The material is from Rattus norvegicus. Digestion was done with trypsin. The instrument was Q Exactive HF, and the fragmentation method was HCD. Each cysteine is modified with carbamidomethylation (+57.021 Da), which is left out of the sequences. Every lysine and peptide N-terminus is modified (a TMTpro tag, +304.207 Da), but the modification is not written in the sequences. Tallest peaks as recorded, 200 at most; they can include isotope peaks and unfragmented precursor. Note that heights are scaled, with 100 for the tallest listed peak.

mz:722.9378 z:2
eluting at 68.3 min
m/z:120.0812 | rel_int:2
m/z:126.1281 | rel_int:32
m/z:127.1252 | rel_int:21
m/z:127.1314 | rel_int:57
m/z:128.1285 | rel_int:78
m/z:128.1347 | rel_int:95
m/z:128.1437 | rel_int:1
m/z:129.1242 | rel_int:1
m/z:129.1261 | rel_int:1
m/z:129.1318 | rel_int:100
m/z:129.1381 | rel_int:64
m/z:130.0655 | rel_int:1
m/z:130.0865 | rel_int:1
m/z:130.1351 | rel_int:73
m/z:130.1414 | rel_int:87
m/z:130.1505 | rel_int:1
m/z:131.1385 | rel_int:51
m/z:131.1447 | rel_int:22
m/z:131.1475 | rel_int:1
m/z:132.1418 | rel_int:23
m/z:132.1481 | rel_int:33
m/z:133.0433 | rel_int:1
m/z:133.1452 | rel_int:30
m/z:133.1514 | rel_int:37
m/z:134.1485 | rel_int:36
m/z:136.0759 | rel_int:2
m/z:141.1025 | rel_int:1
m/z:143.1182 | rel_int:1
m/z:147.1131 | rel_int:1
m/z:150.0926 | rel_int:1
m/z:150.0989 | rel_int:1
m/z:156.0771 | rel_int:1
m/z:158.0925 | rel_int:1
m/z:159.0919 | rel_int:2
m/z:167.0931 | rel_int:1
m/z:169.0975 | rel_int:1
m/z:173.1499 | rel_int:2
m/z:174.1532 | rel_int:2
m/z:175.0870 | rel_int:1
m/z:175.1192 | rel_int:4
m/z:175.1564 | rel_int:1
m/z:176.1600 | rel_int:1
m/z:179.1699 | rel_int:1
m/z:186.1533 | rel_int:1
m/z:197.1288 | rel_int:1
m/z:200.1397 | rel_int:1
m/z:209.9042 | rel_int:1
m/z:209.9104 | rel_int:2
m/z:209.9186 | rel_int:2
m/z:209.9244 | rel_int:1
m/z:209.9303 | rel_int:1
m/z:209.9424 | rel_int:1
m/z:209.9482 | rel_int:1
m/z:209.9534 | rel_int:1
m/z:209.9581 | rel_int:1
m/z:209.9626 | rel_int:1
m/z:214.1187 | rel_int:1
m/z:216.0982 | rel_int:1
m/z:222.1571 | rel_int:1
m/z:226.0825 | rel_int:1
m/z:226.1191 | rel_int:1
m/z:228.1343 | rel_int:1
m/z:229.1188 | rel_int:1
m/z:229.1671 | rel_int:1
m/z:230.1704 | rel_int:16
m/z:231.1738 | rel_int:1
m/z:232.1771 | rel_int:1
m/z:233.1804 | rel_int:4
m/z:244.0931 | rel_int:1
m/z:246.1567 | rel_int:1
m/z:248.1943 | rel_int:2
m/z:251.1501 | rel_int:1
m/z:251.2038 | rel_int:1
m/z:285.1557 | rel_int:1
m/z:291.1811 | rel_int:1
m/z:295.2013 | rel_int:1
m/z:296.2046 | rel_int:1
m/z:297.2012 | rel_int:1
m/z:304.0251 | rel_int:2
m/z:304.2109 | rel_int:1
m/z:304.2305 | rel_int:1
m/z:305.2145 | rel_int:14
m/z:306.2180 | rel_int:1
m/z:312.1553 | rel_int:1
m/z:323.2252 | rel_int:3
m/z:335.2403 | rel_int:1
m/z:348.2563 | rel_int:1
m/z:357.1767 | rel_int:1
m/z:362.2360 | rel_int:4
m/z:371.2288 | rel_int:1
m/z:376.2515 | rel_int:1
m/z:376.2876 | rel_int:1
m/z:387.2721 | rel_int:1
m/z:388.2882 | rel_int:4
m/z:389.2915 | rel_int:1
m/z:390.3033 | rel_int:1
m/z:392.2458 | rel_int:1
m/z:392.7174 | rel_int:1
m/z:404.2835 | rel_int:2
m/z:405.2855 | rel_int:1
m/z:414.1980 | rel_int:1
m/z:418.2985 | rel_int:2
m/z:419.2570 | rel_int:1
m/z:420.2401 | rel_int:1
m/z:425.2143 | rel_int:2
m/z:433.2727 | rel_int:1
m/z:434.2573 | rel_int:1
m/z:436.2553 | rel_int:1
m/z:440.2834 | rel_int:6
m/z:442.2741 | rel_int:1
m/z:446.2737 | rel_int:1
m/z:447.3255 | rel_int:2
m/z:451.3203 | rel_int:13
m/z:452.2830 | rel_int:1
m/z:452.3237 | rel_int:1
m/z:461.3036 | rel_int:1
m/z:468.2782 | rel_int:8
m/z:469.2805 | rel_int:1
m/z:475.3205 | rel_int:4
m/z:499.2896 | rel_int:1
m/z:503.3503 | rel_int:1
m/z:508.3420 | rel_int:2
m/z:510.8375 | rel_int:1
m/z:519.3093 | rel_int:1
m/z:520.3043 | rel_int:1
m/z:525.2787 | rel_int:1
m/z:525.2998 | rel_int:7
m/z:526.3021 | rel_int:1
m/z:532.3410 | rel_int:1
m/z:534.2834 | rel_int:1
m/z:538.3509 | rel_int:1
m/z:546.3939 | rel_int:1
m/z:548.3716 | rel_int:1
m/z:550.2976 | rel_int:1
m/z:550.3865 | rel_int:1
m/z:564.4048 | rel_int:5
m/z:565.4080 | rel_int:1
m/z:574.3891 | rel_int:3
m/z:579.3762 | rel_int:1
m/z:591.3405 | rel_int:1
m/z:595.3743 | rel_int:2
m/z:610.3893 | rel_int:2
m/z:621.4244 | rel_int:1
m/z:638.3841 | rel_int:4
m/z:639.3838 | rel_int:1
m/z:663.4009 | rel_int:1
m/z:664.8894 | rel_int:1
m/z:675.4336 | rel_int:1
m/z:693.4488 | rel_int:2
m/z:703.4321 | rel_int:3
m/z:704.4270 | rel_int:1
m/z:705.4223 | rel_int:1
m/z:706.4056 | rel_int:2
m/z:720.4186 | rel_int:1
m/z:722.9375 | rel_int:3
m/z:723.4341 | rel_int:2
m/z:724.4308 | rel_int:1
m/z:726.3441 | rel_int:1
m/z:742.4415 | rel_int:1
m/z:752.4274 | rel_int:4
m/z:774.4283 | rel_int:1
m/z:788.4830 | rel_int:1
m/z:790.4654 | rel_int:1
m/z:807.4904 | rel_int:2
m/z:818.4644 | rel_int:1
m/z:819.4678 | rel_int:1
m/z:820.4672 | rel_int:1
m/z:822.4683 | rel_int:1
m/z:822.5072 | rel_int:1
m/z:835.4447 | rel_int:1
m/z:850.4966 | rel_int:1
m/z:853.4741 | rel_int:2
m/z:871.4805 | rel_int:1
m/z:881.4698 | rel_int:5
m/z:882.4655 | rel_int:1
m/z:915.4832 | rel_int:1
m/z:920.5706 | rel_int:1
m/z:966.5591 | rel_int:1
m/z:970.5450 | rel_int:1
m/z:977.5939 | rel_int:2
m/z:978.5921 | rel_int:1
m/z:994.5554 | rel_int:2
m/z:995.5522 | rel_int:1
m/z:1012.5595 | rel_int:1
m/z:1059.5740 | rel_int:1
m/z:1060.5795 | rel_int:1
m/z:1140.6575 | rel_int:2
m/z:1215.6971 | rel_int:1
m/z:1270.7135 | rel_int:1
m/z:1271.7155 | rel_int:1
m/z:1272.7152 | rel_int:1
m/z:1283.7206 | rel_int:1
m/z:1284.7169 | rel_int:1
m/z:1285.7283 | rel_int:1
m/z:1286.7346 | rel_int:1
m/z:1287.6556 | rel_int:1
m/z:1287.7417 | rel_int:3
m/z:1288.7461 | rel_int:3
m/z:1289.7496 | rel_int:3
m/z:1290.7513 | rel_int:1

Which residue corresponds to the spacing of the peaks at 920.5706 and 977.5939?
The peaks are 57.0233 apart, matching glycine (G) with residue mass 57.0215.

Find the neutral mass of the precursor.
Taking the proton mass 1.00728 off the m/z and then multiplying by 2 gives 1443.861 Da.

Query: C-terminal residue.
K, that is, lysine.

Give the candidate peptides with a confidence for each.
YGLNELK (99%)

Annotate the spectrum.
126.1281 -> tag reporter, 127.1252 -> tag reporter, 127.1314 -> tag reporter, 128.1285 -> tag reporter, 128.1347 -> tag reporter, 129.1242 -> tag reporter, 129.1261 -> tag reporter, 129.1318 -> tag reporter, 129.1381 -> tag reporter, 130.1351 -> tag reporter, 130.1414 -> tag reporter, 131.1385 -> tag reporter, 131.1447 -> tag reporter, 131.1475 -> tag reporter, 132.1418 -> tag reporter, 132.1481 -> tag reporter, 133.1452 -> tag reporter, 133.1514 -> tag reporter, 134.1485 -> tag reporter, 136.0759 -> imm. Y, 285.1557 -> GLN internal, 305.2145 -> cleaved tag, 306.2180 -> cleaved tag 13C, 357.1767 -> LNE internal, 414.1980 -> GLNE internal, 440.2834 -> a1, 451.3203 -> y1, 452.3237 -> y1 13C, 468.2782 -> b1, 469.2805 -> b1 13C, 525.2998 -> b2, 526.3021 -> b2 13C, 546.3939 -> y2-H2O, 564.4048 -> y2, 565.4080 -> y2 13C, 610.3893 -> a3, 638.3841 -> b3, 639.3838 -> b3 13C, 675.4336 -> y3-H2O, 693.4488 -> y3, 722.9375 -> parent²⁺, 723.4341 -> parent²⁺ 13C, 724.4308 -> a4, 752.4274 -> b4, 790.4654 -> y4-NH3, 807.4904 -> y4, 853.4741 -> a5, 881.4698 -> b5, 882.4655 -> b5 13C, 920.5706 -> y5, 966.5591 -> a6, 977.5939 -> y6, 978.5921 -> y6 13C, 994.5554 -> b6, 995.5522 -> b6 13C

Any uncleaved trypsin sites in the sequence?
None were missed.

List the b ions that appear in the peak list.
b1, b2, b3, b4, b5 and b6.

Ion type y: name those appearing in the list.
y1, y2, y3, y4, y5 and y6.